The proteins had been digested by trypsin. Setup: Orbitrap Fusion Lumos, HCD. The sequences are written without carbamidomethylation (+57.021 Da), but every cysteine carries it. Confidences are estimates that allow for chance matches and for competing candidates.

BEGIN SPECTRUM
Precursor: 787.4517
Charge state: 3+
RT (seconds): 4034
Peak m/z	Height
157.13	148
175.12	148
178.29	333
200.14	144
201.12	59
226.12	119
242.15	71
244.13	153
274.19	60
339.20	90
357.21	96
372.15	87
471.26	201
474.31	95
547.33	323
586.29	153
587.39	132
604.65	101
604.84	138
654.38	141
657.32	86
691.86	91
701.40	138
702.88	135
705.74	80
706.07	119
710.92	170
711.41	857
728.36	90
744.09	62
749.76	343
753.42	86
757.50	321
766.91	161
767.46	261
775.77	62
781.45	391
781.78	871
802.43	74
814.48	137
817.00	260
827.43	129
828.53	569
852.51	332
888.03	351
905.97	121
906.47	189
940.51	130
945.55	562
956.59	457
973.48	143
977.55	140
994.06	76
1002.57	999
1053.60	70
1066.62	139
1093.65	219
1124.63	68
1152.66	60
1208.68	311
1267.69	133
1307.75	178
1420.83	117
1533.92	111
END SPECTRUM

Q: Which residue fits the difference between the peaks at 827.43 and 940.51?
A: Observed 113.08, residue mass 113.08, matched to leucine or isoleucine (L/I).

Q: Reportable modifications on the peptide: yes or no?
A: Negative.

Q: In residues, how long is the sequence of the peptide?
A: 22 residues in total.

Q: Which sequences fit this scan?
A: LDKNDAAVLLVDHQAGLLSLVR
Conf.: secure, 99%

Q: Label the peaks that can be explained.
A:
ion	m/z
y19²⁺	1002.57
prec-NH3³⁺	781.78
y20³⁺	711.41
y8	828.53
y18²⁺	945.55
y9	956.59
prec-H2O³⁺	781.45
y17²⁺	888.03
y21³⁺	749.76
y16²⁺	852.51
y10²⁺	547.33
y7	757.50
y11	1208.68
y14²⁺	767.46
y15²⁺	817.00
y10	1093.65
b4	471.26
y12	1307.75
y13²⁺	710.92
b14²⁺	766.91
int. DK	244.13
b5	586.29
y1	175.12
y12²⁺	654.38
y20²⁺	1066.62
y11²⁺	604.84
b13²⁺	702.88
b12	1267.69
y5	587.39
b9	940.51
b8	827.43
y13	1420.83
y14	1533.92
b3	357.21
y4	474.31
b7	728.36
b3-H2O	339.20
int. NDAA	372.15
b6	657.32
y19-NH3²⁺	994.06
b15²⁺	802.43
int. AAV	242.15
b10	1053.60
y2	274.19
b11	1152.66
a2	201.12